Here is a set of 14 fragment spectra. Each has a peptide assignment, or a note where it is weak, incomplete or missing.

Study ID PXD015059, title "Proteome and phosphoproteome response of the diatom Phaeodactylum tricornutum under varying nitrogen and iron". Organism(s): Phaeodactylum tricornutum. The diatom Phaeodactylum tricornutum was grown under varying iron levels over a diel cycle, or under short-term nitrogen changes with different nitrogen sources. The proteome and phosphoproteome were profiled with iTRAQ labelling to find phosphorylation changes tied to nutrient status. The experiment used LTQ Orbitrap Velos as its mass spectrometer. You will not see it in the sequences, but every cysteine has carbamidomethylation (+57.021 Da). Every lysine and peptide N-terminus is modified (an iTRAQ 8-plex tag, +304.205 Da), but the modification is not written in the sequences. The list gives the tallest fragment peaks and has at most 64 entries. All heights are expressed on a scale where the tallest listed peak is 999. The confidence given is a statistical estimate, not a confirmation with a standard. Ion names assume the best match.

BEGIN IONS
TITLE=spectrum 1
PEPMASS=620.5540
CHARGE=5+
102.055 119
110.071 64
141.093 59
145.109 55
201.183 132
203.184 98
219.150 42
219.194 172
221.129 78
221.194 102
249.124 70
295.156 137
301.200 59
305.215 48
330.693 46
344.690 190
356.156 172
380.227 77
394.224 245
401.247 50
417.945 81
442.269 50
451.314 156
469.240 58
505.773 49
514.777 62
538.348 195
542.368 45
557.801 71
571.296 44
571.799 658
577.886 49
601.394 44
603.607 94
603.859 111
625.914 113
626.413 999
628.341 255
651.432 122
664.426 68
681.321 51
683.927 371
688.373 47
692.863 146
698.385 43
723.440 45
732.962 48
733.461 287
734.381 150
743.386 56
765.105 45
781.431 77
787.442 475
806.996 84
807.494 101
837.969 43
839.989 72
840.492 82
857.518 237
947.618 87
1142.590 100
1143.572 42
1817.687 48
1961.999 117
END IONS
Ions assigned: 451.314: y1, 538.348: y2, 651.432: y3, 542.368: y4++, 577.886: y5++, 626.413: y6++, 417.945: y6+++, 683.927: y7++, 733.461: y8++, 806.996: y9++, 857.518: y10++, 442.269: b1, 295.156: b2++, 688.373: b3, 344.690: b3++, 787.442: b4, 394.224: b4++, 514.777: b7++, 1142.590: b8, 571.799: b8++, 628.341: b9++, 692.863: b10++, 743.386: b11++, 571.296: b2-H2O, 723.440: b4-CH4SO, 505.773: b7-H2O++, 734.381: b11-H2O++, 221.129: internal TF-CO, 249.124: internal TF, 356.156: internal PSGN, 469.240: internal PSGNL, 601.394: internal PAK, 102.055: immonium E, 110.071: immonium H, 305.215: whole tag, 807.494: y9++ 13C
Ranking: {"HM[Oxidation]VVPSGNLETFVDPAKISK isolated at M+1": 0.99}
Chemical formula: C118[13C]21H229N34[15N]3O39S
Explained intensity: 74%
Bond coverage: 17 of 19

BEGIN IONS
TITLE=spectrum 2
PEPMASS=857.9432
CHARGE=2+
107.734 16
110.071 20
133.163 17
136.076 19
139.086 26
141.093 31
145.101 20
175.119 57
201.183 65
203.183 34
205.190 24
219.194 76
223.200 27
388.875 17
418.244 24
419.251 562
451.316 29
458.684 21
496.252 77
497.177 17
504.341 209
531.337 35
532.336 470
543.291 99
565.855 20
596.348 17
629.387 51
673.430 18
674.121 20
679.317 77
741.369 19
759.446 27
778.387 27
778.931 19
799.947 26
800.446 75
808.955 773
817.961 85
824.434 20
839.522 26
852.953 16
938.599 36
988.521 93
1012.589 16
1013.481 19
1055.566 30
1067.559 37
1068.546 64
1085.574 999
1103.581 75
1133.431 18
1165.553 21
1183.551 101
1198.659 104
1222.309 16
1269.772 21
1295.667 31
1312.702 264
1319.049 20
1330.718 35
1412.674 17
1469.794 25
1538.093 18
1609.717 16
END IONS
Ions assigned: 175.119: y1, 496.252: y4, 1183.551: y11, 419.251: b1, 532.336: b2, 629.387: b3, 839.522: b5, 938.599: b6, 679.317: y7-H3PO4, 778.387: y8-H3PO4, 988.521: y10-H3PO4, 1085.574: y11-H3PO4, 1165.553: y11-H2O, 543.291: y11-H3PO4++, 1198.659: y12-H3PO4, 504.341: a2, 808.955: prec-H3PO4++, 136.076: immonium Y
Ranking: {"NIPPLVGGS[Phospho]YASR": 0.90, "NIPPLVGGSYAS[Phospho]R": 0.05}
Chemical formula: C66[13C]7H120N20[15N]O24P
Mass error: -2.3 ppm
Explained intensity: 71%
Bond coverage: 7 of 12

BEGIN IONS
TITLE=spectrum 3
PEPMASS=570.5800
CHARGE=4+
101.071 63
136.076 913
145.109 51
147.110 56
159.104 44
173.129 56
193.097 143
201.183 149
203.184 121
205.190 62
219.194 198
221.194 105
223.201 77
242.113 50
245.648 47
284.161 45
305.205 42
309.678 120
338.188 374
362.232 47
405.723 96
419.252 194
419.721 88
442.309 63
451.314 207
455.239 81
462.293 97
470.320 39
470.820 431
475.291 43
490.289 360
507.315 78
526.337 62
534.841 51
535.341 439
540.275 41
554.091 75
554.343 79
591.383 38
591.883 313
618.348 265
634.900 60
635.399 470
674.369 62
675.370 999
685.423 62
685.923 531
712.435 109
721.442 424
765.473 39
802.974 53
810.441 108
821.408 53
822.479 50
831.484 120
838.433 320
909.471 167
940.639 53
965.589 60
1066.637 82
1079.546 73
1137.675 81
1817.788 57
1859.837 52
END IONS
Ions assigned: 451.314: y1, 442.309: y2++, 940.639: y3, 470.820: y3++, 535.341: y4++, 591.883: y5++, 635.399: y6++, 685.923: y7++, 721.442: y8++, 802.974: y9++, 831.484: y10++, 362.232: b1, 419.252: b2, 490.289: b3, 618.348: b4, 675.370: b5, 838.433: b6, 909.471: b7, 526.337: y4-H2O++, 712.435: y8-H2O++, 822.479: y10-H2O++, 821.408: b6-NH3, 1079.546: b9-H2O, 462.293: a3, 810.441: a6, 101.071: immonium Q, 136.076: immonium Y
Ranking: {"GGAQGYATSLEGKK": 0.99}
Chemical formula: C79[13C]21H167N26[15N]3O30
Mass error: -6.1 ppm
Explained intensity: 70%
Bond coverage: 13 of 13

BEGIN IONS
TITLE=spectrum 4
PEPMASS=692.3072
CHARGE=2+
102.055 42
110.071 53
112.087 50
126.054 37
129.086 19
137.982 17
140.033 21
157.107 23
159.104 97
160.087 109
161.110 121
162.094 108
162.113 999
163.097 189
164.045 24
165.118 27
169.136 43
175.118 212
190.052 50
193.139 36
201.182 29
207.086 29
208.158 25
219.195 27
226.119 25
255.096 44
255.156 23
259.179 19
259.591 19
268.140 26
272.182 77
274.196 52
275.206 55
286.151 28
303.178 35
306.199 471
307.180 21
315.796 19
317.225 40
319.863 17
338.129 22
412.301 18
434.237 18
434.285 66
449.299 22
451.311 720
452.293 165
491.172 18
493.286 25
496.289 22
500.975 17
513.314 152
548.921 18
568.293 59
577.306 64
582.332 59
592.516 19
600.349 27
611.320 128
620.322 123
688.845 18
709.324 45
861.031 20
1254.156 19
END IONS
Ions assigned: no ion series assigned
Ranking: no confident match

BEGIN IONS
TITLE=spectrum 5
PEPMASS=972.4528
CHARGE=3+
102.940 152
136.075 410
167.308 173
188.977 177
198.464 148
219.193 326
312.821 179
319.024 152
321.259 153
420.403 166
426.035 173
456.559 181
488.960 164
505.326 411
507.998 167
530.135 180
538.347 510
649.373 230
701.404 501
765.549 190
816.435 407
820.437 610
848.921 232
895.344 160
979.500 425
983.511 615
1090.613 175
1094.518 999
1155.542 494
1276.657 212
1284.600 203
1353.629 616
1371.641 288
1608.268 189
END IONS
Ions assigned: no ion series assigned
Ranking: no peptide assigned

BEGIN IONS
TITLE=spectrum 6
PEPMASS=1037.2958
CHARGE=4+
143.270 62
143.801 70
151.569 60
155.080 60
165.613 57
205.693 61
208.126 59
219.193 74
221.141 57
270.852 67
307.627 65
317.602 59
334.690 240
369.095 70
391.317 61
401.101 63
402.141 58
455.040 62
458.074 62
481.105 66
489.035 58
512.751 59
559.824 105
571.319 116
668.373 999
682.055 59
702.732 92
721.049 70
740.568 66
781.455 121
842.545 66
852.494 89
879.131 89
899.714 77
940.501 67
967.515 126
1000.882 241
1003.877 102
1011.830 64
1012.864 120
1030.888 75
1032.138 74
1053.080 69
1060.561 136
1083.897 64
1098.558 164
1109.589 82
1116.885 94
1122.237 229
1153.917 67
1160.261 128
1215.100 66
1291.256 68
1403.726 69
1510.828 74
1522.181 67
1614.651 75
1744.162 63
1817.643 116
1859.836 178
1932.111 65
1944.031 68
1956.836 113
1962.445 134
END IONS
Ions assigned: no ion series assigned
Ranking: none found

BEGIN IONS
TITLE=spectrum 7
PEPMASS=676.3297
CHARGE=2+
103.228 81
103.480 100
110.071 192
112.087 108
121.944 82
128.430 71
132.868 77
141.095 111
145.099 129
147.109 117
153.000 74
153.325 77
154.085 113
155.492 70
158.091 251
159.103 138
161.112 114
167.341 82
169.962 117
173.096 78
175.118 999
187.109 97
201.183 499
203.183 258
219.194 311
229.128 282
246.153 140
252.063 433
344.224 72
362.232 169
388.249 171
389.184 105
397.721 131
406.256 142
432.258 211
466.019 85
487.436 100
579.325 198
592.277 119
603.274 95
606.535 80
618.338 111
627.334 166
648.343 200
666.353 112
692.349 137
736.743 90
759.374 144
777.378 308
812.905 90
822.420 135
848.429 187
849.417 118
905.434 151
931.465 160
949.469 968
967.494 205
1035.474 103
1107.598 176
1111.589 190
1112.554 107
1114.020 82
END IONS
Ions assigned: 175.118: y1, 246.153: y2, 432.258: y4, 579.325: y5, 406.256: b1, 158.091: y1-NH3, 229.128: y2-NH3, 648.343: y6-H3PO4, 777.378: y7-H3PO4, 389.184: y7-H3PO4++, 848.429: y8-H3PO4, 822.420: b5-H3PO4, 627.334: prec-H3PO4++, 112.087: immonium R-NH3
Ranking: {"TAES[Phospho]FSVAR": 0.98}
Chemical formula: C48[13C]7H91N15[15N]O21P
Mass error: -2.9 ppm
Explained intensity: 32%
Bond coverage: 5 of 8

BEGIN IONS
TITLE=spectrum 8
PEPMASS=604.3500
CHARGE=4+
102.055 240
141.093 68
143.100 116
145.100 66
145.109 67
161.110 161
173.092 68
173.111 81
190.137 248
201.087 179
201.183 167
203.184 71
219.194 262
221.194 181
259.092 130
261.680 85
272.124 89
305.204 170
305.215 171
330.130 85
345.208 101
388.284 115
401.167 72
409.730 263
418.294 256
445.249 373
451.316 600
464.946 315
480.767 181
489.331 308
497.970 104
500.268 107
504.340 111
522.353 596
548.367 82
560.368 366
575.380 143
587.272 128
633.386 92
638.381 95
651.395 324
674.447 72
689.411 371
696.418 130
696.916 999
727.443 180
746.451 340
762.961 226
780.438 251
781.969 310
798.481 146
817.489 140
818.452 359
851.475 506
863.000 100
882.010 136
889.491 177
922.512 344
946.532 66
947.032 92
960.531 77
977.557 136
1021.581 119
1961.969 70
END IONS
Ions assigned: 451.316: y1, 522.353: y2, 261.680: y2++, 651.395: y3, 780.438: y4, 851.475: y5, 922.512: y6, 1021.581: y7, 727.443: y8++, 762.961: y9++, 798.481: y10++, 863.000: y11++, 418.294: b1, 489.331: b2, 560.368: b3, 689.411: b4, 818.452: b5, 889.491: b6, 960.531: b7, 696.916: b8++, 746.451: b9++, 781.969: b10++, 817.489: b11++, 882.010: b12++, 946.532: b13++, 504.340: y2-H2O, 633.386: y3-H2O, 173.092: internal AE-CO, 201.087: internal AE, 259.092: internal EE, 272.124: internal AAE, 330.130: internal AEE, 401.167: internal AAEE, 575.380: internal AAK, 674.447: internal AAKV, 102.055: immonium E, 305.215: whole tag, 947.032: b13++ 13C
Ranking: {"IAAEEAAKVAAEEAK isolated at M+1": 0.99}
Chemical formula: C85[13C]21H181N26[15N]3O33
Explained intensity: 70%
Bond coverage: 14 of 14

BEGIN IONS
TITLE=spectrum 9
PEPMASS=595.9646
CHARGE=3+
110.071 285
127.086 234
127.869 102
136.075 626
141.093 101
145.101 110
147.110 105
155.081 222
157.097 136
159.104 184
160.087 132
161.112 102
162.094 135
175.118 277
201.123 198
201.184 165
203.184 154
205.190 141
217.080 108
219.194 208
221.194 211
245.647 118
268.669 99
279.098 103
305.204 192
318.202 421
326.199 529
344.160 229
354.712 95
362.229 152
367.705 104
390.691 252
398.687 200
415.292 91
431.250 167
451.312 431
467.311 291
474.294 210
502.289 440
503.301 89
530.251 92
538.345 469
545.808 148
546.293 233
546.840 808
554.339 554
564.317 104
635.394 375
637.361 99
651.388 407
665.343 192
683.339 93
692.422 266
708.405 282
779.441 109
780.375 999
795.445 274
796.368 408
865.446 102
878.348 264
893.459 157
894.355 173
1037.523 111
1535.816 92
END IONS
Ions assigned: 451.312: y1, 538.345: y2, 651.388: y3, 326.199: y3++, 708.405: y4, 354.712: y4++, 795.445: y5, 362.229: b1, 878.348: b5, 431.250: b2-H3PO4, 502.289: b3-H3PO4, 665.343: b4-H3PO4, 780.375: b5-H3PO4, 893.459: b6-H3PO4, 1037.523: b8-H3PO4, 136.075: immonium Y, 305.204: whole tag
Ranking: {"GS[Phospho]AYDLSGP[Oxidation]SK": 0.99}
Chemical formula: C60[13C]14H121N18[15N]2O28P
Mass error: -4.9 ppm
Explained intensity: 39%
Bond coverage: 7 of 10

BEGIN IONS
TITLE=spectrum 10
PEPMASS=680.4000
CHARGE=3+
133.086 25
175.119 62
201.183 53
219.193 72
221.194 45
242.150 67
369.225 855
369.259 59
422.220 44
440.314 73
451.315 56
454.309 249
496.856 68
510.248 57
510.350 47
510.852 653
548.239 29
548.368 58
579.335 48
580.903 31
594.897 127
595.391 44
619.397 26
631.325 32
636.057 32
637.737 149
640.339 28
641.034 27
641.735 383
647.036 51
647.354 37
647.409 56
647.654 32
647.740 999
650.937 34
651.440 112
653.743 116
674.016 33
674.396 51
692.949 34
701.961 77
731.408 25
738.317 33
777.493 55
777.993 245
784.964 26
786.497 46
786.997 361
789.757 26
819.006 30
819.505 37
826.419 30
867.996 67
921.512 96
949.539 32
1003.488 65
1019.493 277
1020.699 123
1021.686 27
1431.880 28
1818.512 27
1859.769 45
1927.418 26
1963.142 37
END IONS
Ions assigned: 175.119: y1, 369.225: y3, 738.317: y6, 1019.493: y9, 510.248: y9++, 369.259: b1++, 454.309: b3++, 1020.699: b4, 510.852: b4++, 594.897: b6++, 651.440: b7++, 701.961: b8++, 640.339: y6-H3PO4, 921.512: y9-H3PO4, 692.949: b8-H2O++, 786.997: b10-H3PO4++, 647.740: prec-H3PO4+++, 674.396: prec-H2O+++, 595.391: b6++ 13C, 1021.686: b4 13C
Ranking: {"KGLLPALTST[Phospho]PPR": 0.90, "KGLLPALTS[Phospho]TPPR": 0.05}
Chemical formula: C75[13C]14H156N23[15N]2O26P
Mass error: -1.0 ppm
Explained intensity: 63%
Bond coverage: 8 of 12

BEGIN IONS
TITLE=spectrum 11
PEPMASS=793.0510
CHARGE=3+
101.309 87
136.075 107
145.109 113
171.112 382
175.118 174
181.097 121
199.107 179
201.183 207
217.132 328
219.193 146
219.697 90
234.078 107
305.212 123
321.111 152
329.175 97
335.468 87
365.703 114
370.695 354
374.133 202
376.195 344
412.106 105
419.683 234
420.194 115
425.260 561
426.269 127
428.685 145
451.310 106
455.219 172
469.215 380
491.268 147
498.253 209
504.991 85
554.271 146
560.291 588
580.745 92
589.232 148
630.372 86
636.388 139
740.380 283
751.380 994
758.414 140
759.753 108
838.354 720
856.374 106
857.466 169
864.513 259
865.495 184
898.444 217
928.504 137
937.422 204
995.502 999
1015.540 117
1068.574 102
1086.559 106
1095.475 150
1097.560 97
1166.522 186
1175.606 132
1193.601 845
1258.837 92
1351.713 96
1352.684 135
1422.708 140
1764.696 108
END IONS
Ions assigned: 175.118: y1, 425.260: y3, 751.380: y6, 376.195: y6++, 898.444: y7, 995.502: y8, 498.253: y8++, 1193.601: y10, 1422.708: y13, 856.374: b5, 560.291: b3-H3PO4, 857.466: b6-H3PO4, 937.422: b6-H2O, 928.504: b7-H3PO4, 1015.540: b8-H3PO4, 171.112: internal VA, 181.097: internal PT-H2O, 199.107: internal PT, 305.212: whole tag, 426.269: y3 13C
Ranking: {"GES[Phospho]PTVASAPTPFPNDHLR": 0.99}
Chemical formula: C94[13C]7H158N28[15N]O35P
Mass error: -4.5 ppm
Explained intensity: 48%
Bond coverage: 8 of 18

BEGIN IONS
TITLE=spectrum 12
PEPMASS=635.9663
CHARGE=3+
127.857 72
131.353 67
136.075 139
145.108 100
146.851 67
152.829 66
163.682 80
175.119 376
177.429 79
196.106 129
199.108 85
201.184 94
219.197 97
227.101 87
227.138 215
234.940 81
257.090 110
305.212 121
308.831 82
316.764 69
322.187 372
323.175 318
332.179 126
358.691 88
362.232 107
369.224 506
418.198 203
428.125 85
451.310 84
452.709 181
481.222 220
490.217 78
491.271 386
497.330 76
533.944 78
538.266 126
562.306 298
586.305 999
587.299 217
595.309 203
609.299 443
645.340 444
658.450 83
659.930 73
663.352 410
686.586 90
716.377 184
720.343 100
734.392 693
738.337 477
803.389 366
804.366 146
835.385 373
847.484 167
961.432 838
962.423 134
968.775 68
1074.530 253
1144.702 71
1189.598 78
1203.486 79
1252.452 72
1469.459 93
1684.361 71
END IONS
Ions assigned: 175.119: y1, 322.187: y2, 538.266: y4, 609.299: y5, 738.337: y6, 835.385: y7, 418.198: y7++, 362.232: b1, 491.271: b2, 562.306: b3, 663.352: b4, 734.392: b5, 847.484: b6, 720.343: y6-H2O, 452.709: y8-H3PO4++, 961.432: y9-H3PO4, 481.222: y9-H3PO4++, 1074.530: y10-H3PO4, 645.340: b4-H2O, 716.377: b5-H2O, 199.108: internal PQ[Deamidated]-CO, 227.101: internal PQ[Deamidated], 305.212: whole tag, 962.423: y9-H3PO4 13C
Ranking: {"GEATALGS[Phospho]PQ[Deamidated]ASEFR": 0.90}
Chemical formula: C71[13C]7H125N21[15N]O31P
Mass error: -2.8 ppm
Explained intensity: 55%
Bond coverage: 12 of 14

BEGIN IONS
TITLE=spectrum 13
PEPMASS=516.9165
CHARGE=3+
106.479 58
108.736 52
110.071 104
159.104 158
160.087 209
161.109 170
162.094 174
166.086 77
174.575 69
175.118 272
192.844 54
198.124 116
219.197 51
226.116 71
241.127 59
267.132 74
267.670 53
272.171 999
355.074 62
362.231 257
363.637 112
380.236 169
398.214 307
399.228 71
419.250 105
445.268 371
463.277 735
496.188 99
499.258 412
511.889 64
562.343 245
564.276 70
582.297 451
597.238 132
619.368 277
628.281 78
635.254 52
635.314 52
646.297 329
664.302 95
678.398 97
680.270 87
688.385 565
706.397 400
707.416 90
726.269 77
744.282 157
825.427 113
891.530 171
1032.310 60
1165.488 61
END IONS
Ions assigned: 175.118: y1, 272.171: y2, 496.188: y4, 597.238: y5, 744.282: y6, 362.231: b1, 463.277: b2, 562.343: b3, 619.368: b4, 706.397: b5, 398.214: y4-H3PO4, 499.258: y5-H3PO4, 646.297: y6-H3PO4, 680.270: y6-CH4SO, 726.269: y6-H2O, 363.637: y6-H2O++, 445.268: b2-H2O, 688.385: b5-H2O, 678.398: a5
Ranking: {"GTVGSVM[Oxidation]TGS[Phospho]PR": 0.99}
Chemical formula: C53[13C]7H106N18[15N]O24PS
Mass error: -2.9 ppm
Explained intensity: 64%
Bond coverage: 10 of 11

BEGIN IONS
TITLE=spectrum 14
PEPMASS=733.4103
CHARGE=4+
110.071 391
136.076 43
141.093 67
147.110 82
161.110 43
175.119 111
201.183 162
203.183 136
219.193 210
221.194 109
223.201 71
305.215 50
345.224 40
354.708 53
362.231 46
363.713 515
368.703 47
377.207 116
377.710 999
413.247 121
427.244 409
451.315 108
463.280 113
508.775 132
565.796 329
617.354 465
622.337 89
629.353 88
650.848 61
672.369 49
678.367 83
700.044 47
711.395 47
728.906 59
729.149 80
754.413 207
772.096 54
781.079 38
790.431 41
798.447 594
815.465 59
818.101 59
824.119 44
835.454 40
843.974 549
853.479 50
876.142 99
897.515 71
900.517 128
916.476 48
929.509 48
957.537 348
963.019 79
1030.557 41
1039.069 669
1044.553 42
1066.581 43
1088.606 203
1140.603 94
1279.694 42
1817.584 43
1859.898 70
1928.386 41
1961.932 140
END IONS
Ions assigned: 175.119: y1, 345.224: y3, 798.447: y7, 897.515: y8, 1140.603: y10, 815.465: y12++, 843.974: y13++, 900.517: y14++, 957.537: y15++, 1039.069: y16++, 1088.606: y17++, 362.231: b1, 463.280: b2, 617.354: b4, 754.413: b5, 377.710: b5++, 853.479: b6, 427.244: b6++, 508.775: b7++, 565.796: b8++, 622.337: b9++, 650.848: b10++, 678.367: b14+++, 1066.581: b15++, 711.395: b15+++, 1030.557: y16-NH3++, 368.703: b5-H2O++, 728.906: prec-NH3++++, 110.071: immonium H, 136.076: immonium Y, 305.215: whole tag, 729.149: prec-NH3++++ 13C
Ranking: {"GTPGHVYNIGGKNEVPNLEVAR isolated at M+1": 0.99}
Chemical formula: C115[13C]14H209N37[15N]2O38
Explained intensity: 70%
Bond coverage: 14 of 21